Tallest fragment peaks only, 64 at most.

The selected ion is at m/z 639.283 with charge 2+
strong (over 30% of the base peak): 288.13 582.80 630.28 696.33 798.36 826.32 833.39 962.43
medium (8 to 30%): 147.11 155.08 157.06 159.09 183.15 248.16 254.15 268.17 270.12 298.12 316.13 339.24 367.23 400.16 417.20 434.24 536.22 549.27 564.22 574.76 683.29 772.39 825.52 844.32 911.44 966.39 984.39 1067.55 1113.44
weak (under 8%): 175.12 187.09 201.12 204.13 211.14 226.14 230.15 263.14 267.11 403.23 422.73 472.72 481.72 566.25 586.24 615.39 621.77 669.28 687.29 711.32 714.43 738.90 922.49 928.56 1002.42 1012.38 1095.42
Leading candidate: EWEHFDWTK
Confidence: 99%
PTMs: none; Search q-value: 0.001; Residues whose order the peaks leave open: none
Labelled peaks: 147.11 = y1+ +K | 248.16 = y2+ +T | 434.24 = y3+ +W | 549.27 = y4+ +D | 696.33 = y5+ +F | 833.39 = y6+ +H | 417.20 = y6++ | 962.43 = y7+ +E | 481.72 = y7++ | 574.76 = y8++ +W | 316.13 = b2+ +EW | 844.32 = b6+ | 230.15 = y2-H2O+ | 472.72 = y7-H2O++ | 566.25 = y8-NH3++ | 298.12 = b2-H2O+ | 564.22 = b4-H2O+ | 826.32 = b6-H2O+ | 1113.44 = b8-H2O+ | 288.13 = a2+ | 630.28 = prec-H2O++ | 267.11 = int EH | 400.16 = int HFD | 586.24 = int HFDW | 159.09 = imm(W)

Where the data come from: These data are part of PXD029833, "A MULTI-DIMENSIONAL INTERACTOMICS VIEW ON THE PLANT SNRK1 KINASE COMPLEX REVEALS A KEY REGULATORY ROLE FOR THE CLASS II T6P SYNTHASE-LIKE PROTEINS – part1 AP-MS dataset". This sample is of Arabidopsis thaliana origin. Enzyme used for proteolysis: trypsin.